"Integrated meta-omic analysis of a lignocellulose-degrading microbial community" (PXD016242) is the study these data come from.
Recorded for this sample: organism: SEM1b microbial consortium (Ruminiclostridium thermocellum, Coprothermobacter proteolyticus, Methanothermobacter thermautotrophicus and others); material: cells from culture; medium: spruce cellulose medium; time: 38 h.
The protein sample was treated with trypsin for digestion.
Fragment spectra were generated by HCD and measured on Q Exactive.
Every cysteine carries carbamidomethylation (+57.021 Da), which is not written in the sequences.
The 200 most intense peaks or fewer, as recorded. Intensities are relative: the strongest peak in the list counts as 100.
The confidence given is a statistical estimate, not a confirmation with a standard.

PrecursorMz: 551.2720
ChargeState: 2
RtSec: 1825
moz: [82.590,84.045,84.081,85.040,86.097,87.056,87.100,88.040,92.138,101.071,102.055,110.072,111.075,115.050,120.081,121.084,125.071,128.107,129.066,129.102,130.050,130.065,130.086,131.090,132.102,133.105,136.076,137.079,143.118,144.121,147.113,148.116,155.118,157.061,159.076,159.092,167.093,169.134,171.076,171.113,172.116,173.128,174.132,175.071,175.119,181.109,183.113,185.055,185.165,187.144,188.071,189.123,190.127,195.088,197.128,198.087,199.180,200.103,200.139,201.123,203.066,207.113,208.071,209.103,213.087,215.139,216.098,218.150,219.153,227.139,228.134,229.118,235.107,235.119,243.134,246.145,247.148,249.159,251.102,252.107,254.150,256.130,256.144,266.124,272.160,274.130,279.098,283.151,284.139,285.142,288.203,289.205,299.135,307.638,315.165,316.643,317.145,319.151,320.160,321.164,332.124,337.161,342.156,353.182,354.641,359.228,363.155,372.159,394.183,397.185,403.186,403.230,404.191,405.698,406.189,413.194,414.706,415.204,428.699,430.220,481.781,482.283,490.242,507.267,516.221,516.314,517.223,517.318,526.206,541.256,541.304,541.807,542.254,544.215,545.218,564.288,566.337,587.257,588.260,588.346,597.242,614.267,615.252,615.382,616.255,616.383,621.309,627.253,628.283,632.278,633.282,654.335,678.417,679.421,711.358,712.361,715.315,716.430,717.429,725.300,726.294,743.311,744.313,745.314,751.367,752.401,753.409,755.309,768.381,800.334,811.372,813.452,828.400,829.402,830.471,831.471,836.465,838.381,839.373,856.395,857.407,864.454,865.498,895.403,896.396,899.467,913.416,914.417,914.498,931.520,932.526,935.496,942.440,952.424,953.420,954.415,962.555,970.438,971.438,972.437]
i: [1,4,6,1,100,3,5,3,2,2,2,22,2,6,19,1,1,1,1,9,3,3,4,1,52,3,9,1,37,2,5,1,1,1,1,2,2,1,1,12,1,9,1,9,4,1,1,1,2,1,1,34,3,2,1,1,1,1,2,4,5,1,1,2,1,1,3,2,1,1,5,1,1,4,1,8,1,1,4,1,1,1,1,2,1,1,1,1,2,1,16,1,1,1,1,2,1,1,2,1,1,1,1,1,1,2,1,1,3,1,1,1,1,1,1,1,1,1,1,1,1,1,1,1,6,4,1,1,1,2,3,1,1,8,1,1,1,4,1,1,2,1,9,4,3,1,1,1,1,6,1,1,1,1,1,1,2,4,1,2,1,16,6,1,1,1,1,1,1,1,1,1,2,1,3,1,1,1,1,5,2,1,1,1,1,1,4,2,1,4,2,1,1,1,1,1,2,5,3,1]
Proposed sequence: DSFGHAQLGGL, 0.99
Mods: none
Elemental formula: C48H72N14O16
Theoretical neutral mass: 1100.5251 Da
Mass error: +4.0 ppm
Intensity explained: 63%
Bond coverage: 8 of 10
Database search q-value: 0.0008
Protein's organism: Acetivibrio thermocellus
Observed mass: 1100.529 Da
Peptide ends: one end was not made by the enzyme
Order not fixed by the main ion series: D1-S2, G4-H5
Assigned peaks: 84.045 imm(Q-NH3) | 86.097 imm(L/I) | 87.056 int. GG-CO | 87.100 imm(L/I) isotope | 88.040 a1 | 101.071 imm(Q) | 110.072 imm(H) | 111.075 imm(H) isotope | 115.050 int. GG | 120.081 imm(F) | 121.084 imm(F) isotope | 132.102 y1 | 133.105 y1 isotope | 167.093 int. GH-CO | 171.113 y2-H2O | 172.116 y2-H2O isotope | 175.071 a2 | 181.109 int. HA-CO | 185.055 b2-H2O | 189.123 y2 | 190.127 y2 isotope | 195.088 int. GH | 200.103 int. AQ | 203.066 b2 | 207.113 int. SF-CO | 209.103 int. HA | 228.134 y3-H2O | 235.107 int. SF | 246.145 y3 | 247.148 y3 isotope | 266.124 int. GHA | 332.124 b3-H2O | 337.161 int. HAQ | 342.156 int. FGH | 359.228 y4 | 363.155 b7-H2O++ | 372.159 b7++ | 394.183 int. GHAQ | 413.194 int. FGHA | 428.699 b8++ | 516.221 a5 | 517.223 a5 isotope | 526.206 b5-H2O | 544.215 b5 | 545.218 b5 isotope | 587.257 a6 | 588.260 a6 isotope | 597.242 b6-H2O | 615.252 b6 | 616.255 b6 isotope | 715.315 a7 | 725.300 b7-H2O | 743.311 b7 | 744.313 b7 isotope | 745.314 b7 2nd isotope | 752.401 y8 | 753.409 y8 isotope | 828.400 a8 | 829.402 a8 isotope | 838.381 b8-H2O | 839.373 b8-NH3 | 856.395 b8 | 895.403 b9-H2O | 896.396 b9-NH3 | 899.467 y9 | 913.416 b9 | 914.417 b9 isotope | 942.440 a10 | 952.424 b10-H2O | 953.420 b10-H2O isotope | 954.415 b10-H2O 2nd isotope | 970.438 b10 | 971.438 b10 isotope | 972.437 b10 2nd isotope